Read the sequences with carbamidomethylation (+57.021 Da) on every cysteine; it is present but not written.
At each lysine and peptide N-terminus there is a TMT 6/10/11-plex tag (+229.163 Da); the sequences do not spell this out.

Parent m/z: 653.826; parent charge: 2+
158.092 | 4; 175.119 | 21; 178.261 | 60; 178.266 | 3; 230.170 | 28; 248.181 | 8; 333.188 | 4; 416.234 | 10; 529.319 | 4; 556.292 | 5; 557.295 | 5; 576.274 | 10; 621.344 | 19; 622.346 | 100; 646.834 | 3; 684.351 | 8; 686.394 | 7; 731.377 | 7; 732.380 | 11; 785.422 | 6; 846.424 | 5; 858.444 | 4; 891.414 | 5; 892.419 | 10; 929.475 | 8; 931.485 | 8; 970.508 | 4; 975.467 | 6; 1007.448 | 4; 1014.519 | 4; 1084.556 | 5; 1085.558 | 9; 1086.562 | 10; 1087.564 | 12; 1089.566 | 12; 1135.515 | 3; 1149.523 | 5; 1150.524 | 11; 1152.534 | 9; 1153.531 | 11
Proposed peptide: ADLSDNESAR
Assignment confidence: highly likely, 90%
Mods: only the fixed ones | Chemical formula: C49[13C]4H88N15[15N]O22 | Share of listed intensity explained: 20% | Cleavages seen: 5 of 9 | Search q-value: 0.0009 | Stretches of unproven order: A1-D2, S4-D5, N6-E7, S8-A9
Peak labels:
| m/z | ion |
|---|---|
| 230.170 | whole tag |
| 175.119 | y1 |
| 576.274 | y5 |
| 416.234 | b2 |
| 731.377 | b5 |
| 891.414 | y8 |
| 333.188 | y3 |
| 158.092 | y1-NH3 |
| 529.319 | b3 |

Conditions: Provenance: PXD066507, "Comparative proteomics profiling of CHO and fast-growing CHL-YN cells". The biological source of the sample is Cricetulus griseus. Experimental condition: tmt channels: CHO-K1-IgG cells, CHL-YN-IgG cells, lung tissue (triplicates); fraction: 23. Peptides were produced with trypsin as the protease. Run on Orbitrap Fusion Lumos, fragmented with HCD.